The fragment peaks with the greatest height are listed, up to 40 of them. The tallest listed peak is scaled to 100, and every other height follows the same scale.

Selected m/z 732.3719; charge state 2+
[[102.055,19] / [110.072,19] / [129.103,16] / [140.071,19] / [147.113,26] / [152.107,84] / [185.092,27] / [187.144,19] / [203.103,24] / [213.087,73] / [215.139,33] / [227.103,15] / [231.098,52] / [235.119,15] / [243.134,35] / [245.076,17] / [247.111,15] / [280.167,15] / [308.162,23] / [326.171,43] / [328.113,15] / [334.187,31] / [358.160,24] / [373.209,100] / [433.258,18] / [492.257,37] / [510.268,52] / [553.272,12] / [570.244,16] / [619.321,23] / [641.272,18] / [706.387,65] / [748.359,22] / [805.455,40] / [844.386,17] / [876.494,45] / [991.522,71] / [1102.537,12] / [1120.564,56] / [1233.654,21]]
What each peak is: 102.055: a1+ | 110.072: imm H | 129.103: y1-H2O+ | 147.113: y1+ | 187.144: int TL-CO | 203.103: a2+ | 213.087: b2-H2O+ | 215.139: int TL | 227.103: int PE | 231.098: b2+ | 235.119: int HP | 243.134: int LE | 245.076: int ED | 326.171: b3-H2O+ | 334.187: int K(+68.03)H | 358.160: int LED | 373.209: y3+ | 433.258: int VK(+68.03)H | 492.257: y4-H2O+ | 510.268: y4+ | 570.244: b5-H2O+ | 706.387: y5+ | 805.455: y6+ | 876.494: y7+ | 991.522: y8+ | 1120.564: y9+ | 1233.654: y10+
Ranking:
1. ETLEDAVK(+68.03)HPEK (0.99)
Elemental formula: C64H102N16O23 | Calculated monoisotopic mass: 1462.7304 Da | Share of listed intensity explained: 77% | Bonds covered: 9 of 11 | Taxon: Escherichia coli | Neutral mass: 1462.729 Da

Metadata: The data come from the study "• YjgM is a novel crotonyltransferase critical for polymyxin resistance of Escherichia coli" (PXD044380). Sample origin: Escherichia coli. The protease here was trypsin. The measurements used Q Exactive as the mass spectrometer and HCD for fragmentation.